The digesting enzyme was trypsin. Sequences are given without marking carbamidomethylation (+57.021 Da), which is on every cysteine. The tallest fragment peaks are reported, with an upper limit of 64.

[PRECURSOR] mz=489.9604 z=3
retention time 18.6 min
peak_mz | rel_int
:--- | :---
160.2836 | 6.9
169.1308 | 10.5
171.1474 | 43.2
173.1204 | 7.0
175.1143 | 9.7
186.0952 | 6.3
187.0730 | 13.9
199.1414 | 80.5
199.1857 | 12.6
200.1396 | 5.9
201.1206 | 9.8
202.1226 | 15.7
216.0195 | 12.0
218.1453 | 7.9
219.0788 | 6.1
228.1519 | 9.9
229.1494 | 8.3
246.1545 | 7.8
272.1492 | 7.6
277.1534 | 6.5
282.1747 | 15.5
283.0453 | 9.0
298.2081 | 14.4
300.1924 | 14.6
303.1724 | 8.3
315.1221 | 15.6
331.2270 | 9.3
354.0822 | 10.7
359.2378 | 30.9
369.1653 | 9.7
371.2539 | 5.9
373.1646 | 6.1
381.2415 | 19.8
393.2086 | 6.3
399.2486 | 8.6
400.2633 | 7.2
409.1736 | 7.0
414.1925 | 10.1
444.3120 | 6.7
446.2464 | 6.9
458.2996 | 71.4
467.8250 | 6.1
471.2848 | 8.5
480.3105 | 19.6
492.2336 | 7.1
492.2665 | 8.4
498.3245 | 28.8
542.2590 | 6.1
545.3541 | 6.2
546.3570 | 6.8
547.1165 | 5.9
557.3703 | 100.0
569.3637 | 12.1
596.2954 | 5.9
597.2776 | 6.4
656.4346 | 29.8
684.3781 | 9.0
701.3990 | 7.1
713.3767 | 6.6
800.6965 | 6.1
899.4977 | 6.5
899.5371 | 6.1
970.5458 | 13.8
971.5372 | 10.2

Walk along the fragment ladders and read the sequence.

A neutral mass of 1466.859 Da follows from the precursor at m/z 489.9604 with charge 3+.

y ions, from the C-terminus, starting at water plus a proton (19.018):
y1 175.1143: +156.0965 = R
y2 246.1545: +71.0402 = A
y3 359.2378: +113.0833 = L/I
y4 458.2996: +99.0618 = V
y5 557.3703: +99.0707 = V
y6 656.4346: +99.0643 = V
y8 899.5371: +243.1025 = a mass that would fit D + K, or D + Q, or E + N, or G + W
Remaining mass between the last y ion and MH+: 568.33 = a stretch that the mass alone does not identify

b ladder, read from the N-terminal end, beginning with a proton (1.007):
b2 199.1414: +198.1341 = maybe V + V
b3 298.2081: +99.0667 = V
b4 399.2486: +101.0405 = T
b5 498.3245: +99.0759 = V
b6 569.3637: +71.0392 = A
b7 684.3781: +115.0144 = D

Between the cleavages of b 684.3781 and y 656.4346, by the precursor mass: 128.06 = Q

Putting the steps together: (198.1341 Da)VTVADQVVVLAR. This is not a full sequence. Mass does not tell L from I, so L stands for either.

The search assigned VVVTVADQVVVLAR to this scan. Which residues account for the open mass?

198.1341 = VV (calculated 198.137)
The peptide's calculated mass is 1466.882 Da.

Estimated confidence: secure
Peak assignments: y1 (175.1143), y2 (246.1545), y3 (359.2378), y4 (458.2996), y5 (557.3703), y6 (656.4346), y8 (899.5371), y9 (970.5458), b2 (199.1414), b3 (298.2081), b4 (399.2486), b5 (498.3245), b6 (569.3637), b7 (684.3781), b4-H2O (381.2415), b5-H2O (480.3105), a2 (171.1474), a4 (371.2539), internal-VT (201.1206), internal-VVT-H2O (282.1747), internal-VVT (300.1924), internal-ADQ (315.1221), internal-VADQ (414.1925), y9 isotope (971.5372)